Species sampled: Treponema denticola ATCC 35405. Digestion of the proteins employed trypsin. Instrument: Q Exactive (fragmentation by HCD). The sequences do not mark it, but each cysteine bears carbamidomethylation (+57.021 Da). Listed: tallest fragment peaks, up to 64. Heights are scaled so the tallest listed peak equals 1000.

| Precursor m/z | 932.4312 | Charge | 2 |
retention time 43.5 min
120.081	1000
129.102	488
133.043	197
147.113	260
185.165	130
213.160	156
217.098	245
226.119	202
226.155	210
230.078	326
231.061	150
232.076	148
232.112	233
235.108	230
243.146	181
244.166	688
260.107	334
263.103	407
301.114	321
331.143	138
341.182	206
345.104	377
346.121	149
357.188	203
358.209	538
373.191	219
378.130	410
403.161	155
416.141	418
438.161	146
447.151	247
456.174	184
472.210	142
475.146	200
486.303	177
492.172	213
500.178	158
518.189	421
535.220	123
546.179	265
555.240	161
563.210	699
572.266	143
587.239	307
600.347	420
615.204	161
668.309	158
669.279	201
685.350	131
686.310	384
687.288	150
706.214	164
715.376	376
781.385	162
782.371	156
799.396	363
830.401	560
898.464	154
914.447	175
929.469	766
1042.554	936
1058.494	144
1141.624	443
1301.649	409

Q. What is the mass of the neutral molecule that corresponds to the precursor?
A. 1862.848 Da; that is (m/z − 1.00728) times 2.

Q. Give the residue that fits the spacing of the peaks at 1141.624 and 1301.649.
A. The spacing comes out at 160.025. That corresponds to cysteine (C) with carbamidomethylation, residue mass 160.031.

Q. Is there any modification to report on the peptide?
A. No, none.

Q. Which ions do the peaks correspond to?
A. 147.113 -> y1 | 244.166 -> y2 | 358.209 -> y3 | 486.303 -> y4 | 600.347 -> y5 | 715.376 -> y6 | 830.401 -> y7 | 929.469 -> y8 | 1042.554 -> y9 | 1141.624 -> y10 | 1301.649 -> y11 | 263.103 -> b2 | 378.130 -> b3 | 492.172 -> b4 | 563.210 -> b5 | 129.102 -> y1-H2O | 226.155 -> y2-H2O | 341.182 -> y3-NH3 | 475.146 -> b4-NH3 | 546.179 -> b5-NH3 | 706.214 -> b6-NH3 | 235.108 -> a2 | 185.165 -> internal VI-CO | 213.160 -> internal VI | 230.078 -> internal DN | 231.061 -> internal DD | 232.076 -> internal AC | 232.112 -> internal CV-CO | 243.146 -> internal NK | 260.107 -> internal CV | 301.114 -> internal DNA | 331.143 -> internal ACV | 345.104 -> internal DDN | 346.121 -> internal NAC | 357.188 -> internal NKN | 373.191 -> internal CVI | 416.141 -> internal DDNA | 120.081 -> imm(F) | 133.043 -> imm(C(cam))

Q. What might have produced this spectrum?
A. FDDNACVIVDDNKNPK [firm, 99%]